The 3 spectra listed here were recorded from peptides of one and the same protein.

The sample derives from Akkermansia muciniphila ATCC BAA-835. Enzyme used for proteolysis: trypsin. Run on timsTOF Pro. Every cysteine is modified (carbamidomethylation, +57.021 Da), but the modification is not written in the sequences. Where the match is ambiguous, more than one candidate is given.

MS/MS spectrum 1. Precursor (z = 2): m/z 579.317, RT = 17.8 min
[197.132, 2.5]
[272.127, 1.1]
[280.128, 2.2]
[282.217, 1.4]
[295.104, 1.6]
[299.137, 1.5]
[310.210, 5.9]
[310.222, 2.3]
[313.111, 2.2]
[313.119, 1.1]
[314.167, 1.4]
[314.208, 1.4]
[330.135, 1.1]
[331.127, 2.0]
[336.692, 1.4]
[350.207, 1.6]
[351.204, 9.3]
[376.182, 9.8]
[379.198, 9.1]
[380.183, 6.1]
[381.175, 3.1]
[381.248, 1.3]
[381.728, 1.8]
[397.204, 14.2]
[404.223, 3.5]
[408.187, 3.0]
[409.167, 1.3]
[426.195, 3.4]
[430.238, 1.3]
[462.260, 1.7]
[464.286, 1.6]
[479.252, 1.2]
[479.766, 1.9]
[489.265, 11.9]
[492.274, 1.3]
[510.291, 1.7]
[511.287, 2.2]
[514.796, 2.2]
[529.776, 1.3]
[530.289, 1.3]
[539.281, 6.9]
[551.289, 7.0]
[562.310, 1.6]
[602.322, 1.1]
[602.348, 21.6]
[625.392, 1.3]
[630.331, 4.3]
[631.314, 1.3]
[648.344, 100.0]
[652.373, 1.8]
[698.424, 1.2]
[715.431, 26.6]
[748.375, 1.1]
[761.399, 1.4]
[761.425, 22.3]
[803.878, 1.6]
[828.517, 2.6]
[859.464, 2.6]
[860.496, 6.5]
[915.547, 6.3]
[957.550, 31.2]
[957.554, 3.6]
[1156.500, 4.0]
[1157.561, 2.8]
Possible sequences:
1. EAPVIPFGTAR (almost certain, 99%)
Peak annotations: 404.223 y4; 551.289 y5; 648.344 y6; 761.425 y7; 860.496 y8; 957.550 y9; 514.796 y10^2; 397.204 b4; 510.291 b5; 630.331 y6-H2O; 631.314 y6-NH3; 280.128 b3-H2O; 379.198 b4-H2O; 310.210 int(PVI); 381.248 int(APVI)
Likely also present: ENSILLIGGDK (2+, m/z 579.82): 376.182 y4; 489.265 y5; 602.348 y6; 715.431 y7; 828.517 y8; 915.547 y9

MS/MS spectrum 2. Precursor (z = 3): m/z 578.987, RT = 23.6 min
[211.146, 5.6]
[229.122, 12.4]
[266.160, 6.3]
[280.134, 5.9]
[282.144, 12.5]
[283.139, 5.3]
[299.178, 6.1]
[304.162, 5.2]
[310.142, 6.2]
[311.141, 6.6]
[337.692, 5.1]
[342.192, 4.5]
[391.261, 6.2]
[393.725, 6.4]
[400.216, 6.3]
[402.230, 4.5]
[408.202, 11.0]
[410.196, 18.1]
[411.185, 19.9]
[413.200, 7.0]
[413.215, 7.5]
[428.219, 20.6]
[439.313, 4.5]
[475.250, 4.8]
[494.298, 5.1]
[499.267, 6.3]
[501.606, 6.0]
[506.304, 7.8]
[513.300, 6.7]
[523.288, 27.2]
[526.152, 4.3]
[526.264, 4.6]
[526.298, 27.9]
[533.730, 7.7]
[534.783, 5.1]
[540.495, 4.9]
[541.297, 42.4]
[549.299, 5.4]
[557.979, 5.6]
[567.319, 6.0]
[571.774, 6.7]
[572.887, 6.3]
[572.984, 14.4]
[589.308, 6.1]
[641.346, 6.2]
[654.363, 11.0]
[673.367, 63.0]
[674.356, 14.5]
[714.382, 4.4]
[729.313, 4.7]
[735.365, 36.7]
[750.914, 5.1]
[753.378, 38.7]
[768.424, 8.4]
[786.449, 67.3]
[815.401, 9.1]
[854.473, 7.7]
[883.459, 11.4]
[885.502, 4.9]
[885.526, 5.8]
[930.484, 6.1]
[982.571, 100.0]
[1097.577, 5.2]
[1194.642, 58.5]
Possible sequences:
1. QAVEIPDPVIFLEHK (almost certain, 99%)
Peak annotations: 413.215 y3; 526.298 y4; 673.367 y5; 786.449 y6; 393.725 y6^2; 885.526 y7; 982.571 y8; 549.299 y9^2; 1194.642 y10; 654.363 y11^2; 768.424 y13^2; 428.219 b4; 541.297 b5; 753.378 b7; 266.160 y2-H2O; 589.308 y10-NH3^2; 282.144 b3-NH3; 410.196 b4-H2O; 411.185 b4-NH3; 523.288 b5-H2O; 735.365 b7-H2O; 400.216 a4; 513.300 a5; 572.984 precursor-H2O^3; 211.146 int(IP)

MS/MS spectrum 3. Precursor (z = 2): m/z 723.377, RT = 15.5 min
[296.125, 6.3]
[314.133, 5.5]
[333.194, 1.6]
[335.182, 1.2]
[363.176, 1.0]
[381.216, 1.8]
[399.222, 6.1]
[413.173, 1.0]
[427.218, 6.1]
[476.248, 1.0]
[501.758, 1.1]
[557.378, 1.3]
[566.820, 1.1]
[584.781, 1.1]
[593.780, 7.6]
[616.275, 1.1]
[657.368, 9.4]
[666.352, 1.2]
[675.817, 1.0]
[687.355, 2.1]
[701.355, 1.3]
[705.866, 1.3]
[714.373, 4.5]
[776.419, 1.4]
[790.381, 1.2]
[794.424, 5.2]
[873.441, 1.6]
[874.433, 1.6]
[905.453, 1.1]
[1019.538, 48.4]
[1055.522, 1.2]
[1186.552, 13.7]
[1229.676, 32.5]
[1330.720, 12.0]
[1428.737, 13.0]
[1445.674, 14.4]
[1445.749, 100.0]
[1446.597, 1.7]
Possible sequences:
1. DTPIPQHPNLWK (almost certain, 99%)
Peak annotations: 333.194 y2; 657.368 y5; 794.424 y6; 1019.538 y8; 566.820 y9^2; 1229.676 y10; 1330.720 y11; 314.133 b3; 427.218 b4; 905.453 y7-NH3; 501.758 y8-NH3^2; 296.125 b3-H2O; 399.222 a4; 714.373 precursor-H2O^2; 1445.749 precursor; 363.176 int(PQH); 687.355 int(PQHPNL)

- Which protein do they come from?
  Transketolase central region (Amuc_0886, B2UQI4).

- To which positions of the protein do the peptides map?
  QAVEIPDPVIFLEHK (156-170), EAPVIPFGTAR (184-194), DTPIPQHPNLWK (294-305).

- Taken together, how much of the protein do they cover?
  Sequence coverage is 12% (38 of 324 residues).